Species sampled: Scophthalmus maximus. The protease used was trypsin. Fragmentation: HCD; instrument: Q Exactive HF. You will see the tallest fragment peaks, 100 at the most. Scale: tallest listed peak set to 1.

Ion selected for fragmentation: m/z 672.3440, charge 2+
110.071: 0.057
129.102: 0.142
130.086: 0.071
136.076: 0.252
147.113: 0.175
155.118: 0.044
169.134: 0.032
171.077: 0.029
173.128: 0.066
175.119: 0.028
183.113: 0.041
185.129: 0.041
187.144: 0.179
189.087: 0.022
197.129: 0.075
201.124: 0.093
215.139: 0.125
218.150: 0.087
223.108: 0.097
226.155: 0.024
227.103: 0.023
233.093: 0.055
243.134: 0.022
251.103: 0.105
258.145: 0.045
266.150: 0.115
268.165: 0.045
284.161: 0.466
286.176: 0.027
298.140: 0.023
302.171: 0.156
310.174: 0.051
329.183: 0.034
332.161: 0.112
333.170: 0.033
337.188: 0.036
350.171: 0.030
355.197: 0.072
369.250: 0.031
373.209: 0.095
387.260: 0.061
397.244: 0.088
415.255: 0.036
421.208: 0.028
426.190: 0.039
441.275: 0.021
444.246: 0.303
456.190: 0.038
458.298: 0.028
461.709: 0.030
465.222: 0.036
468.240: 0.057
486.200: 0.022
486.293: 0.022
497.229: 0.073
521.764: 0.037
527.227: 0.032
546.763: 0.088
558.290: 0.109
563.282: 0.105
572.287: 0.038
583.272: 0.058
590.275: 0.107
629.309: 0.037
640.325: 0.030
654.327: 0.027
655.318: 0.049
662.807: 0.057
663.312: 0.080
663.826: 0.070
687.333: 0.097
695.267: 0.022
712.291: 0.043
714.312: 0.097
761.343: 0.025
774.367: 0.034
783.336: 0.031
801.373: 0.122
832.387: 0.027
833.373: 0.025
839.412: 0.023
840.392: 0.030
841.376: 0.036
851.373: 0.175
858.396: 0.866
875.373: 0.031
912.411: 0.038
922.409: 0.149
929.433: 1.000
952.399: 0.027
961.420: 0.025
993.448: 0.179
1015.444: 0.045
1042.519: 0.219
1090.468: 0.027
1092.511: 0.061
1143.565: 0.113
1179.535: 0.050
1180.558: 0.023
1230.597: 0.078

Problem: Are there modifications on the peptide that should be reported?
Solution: No, none to report.

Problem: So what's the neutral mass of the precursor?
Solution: Multiplying (m/z − 1.00728) by 2 gives a neutral mass of 1342.673 Da.

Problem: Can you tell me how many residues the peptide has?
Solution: Its length is 13 residues.

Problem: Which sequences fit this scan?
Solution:
- LSTLAGNENPEAK, probability 99%

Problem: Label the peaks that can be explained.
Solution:
- y1, 147.113
- y2, 218.150
- y4, 444.246
- y5, 558.290
- y6, 687.333
- y7, 801.373
- y8, 858.396
- y9, 929.433
- y9 2+, 465.222
- y10, 1042.519
- y10 2+, 521.764
- y11, 1143.565
- y11 2+, 572.287
- y12, 1230.597
- b2, 201.124
- b3, 302.171
- b4, 415.255
- b5, 486.293
- y1-H2O, 129.102
- y1-NH3, 130.086
- y3-H2O, 329.183
- y8-H2O, 840.392
- y8-NH3, 841.376
- y9-NH3, 912.411
- y11-H2O 2+, 563.282
- b2-H2O, 183.113
- b3-H2O, 284.161
- b4-H2O, 397.244
- b7-NH3, 640.325
- b12-NH3, 1180.558
- a2, 173.128
- a4, 387.260
- a5, 458.298
- parent-NH3 2+, 663.826
- internal ST-H2O, 171.077
- internal LA, 185.129
- internal TL-CO, 187.144
- internal ST, 189.087
- internal TL-H2O, 197.129
- internal TL, 215.139
- internal PE, 227.103
- internal TLA-H2O, 268.165
- internal TLA, 286.176
- internal PEA, 298.140
- internal STLA, 373.209

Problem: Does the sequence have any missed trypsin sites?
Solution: None were missed.

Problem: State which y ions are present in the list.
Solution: y1, y2, y4, y5, y6, y7, y8, y9, y10, y11 and y12.